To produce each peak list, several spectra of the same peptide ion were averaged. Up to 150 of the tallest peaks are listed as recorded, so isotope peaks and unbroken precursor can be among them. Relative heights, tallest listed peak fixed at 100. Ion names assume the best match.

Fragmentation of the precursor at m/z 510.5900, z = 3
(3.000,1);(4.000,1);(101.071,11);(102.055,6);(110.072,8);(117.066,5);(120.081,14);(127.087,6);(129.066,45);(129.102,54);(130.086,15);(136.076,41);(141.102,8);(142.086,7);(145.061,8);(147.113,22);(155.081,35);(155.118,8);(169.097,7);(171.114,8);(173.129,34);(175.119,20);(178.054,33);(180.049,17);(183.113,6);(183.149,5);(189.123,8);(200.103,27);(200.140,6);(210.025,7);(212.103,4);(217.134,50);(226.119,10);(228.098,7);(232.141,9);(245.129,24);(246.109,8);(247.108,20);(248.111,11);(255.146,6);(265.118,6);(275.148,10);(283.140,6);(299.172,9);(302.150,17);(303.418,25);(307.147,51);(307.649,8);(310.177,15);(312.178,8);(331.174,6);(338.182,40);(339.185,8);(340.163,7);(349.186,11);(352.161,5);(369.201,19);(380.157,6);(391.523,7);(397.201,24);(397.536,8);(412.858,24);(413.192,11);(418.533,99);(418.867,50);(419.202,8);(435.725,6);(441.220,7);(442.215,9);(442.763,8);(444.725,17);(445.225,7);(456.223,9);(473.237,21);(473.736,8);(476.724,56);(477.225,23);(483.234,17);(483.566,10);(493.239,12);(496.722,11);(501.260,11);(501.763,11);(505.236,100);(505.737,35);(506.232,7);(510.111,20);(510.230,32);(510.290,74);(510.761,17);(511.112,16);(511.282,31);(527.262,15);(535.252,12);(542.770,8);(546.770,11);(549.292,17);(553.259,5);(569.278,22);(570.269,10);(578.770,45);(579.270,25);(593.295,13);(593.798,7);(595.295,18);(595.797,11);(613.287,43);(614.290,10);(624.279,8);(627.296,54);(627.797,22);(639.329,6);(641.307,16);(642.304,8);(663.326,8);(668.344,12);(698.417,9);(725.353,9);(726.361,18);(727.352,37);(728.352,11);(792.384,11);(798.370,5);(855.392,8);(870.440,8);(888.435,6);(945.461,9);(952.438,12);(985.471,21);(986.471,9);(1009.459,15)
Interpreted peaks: 175.119 is y1; 312.178 is y2; 441.220 is y3; 569.278 is y4; 668.344 is y5; 870.440 is y7; 435.725 is y7(2+); 985.471 is y8; 493.239 is y8(2+); 542.770 is y9(2+); 593.295 is y10(2+); 145.061 is b2; 246.109 is b3; 228.098 is b3-H2O; 117.066 is a2; 101.071 is imm. Q; 102.055 is imm. E; 110.072 is imm. H; 593.798 is y10(2+) iso1; 986.471 is y8 iso1
Potential peptides:
1) SGTVTVDTTVQEHR, probable, 90%
Modified residues: none; Calculated mass: 1528.7481 Da; Backbone bonds with an ion: 11 of 13; Order not fixed by the main ion series: S1-G2

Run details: The sample was sourced from Escherichia coli. Which fragmentation method? HCD.